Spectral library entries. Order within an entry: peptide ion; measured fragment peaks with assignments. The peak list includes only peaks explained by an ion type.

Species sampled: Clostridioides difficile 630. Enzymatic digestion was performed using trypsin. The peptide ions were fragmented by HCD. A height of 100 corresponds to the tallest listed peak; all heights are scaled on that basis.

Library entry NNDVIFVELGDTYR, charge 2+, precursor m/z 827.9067
212.0669	14	b2-NH3
229.0933	42	b2
327.0919	11	b3-NH3
344.1201	100	b3
439.2287	32	y3
443.1877	36	b4
611.2766	19	y5
724.3566	13	y6
853.4003	38	y7
952.4664	40	y8
1099.5552	92	y9
1212.6272	59	y10
1213.6299	81	y10 iso1
Confidence in the match: 99%